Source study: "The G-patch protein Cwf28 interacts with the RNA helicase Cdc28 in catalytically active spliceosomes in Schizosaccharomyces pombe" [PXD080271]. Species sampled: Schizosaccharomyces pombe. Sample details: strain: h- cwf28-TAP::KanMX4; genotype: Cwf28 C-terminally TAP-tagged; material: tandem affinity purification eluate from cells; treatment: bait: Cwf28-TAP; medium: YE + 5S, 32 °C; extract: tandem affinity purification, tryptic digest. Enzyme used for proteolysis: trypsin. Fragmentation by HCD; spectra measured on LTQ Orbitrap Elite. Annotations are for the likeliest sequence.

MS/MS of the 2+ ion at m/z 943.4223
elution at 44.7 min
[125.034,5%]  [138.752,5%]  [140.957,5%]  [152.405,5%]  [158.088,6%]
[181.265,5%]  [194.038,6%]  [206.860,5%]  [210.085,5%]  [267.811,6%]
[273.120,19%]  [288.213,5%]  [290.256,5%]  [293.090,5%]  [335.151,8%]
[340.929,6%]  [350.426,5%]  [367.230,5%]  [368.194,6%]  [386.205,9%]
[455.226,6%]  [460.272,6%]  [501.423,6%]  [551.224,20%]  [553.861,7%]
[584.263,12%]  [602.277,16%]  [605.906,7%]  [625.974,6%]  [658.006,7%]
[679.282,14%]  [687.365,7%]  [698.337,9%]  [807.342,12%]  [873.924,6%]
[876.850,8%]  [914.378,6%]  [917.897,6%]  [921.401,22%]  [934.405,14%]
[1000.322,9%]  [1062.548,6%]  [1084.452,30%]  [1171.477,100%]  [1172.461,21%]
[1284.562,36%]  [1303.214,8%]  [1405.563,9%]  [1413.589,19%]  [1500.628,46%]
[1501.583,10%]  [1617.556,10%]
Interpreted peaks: 335.151 = y2; 551.224 = y4; 679.282 = y5; 807.342 = y6; 921.401 = y7; 1084.452 = y8; 1171.477 = y9; 1284.562 = y10; 1413.589 = y11; 1500.628 = y12; 273.120 = b3; 386.205 = b4; 602.277 = b6; 368.194 = b4-H2O; 455.226 = b5-H2O; 584.263 = b6-H2O; 698.337 = b7-NH3; 934.405 = prec-H2O 2+
Candidates:
1) ANSLSEISYNQQSEC[Carbamidomethyl]R (near certain)
Modified residues: carbamidomethylation on C15
Chemical formula: C75H120N24O31S
Monoisotopic mass: 1884.8272 Da
Matched intensity: 63%
Backbone bonds with an ion: 11 of 15
Source protein: GYF domain-containing protein mpd2 (mpd2, O36025)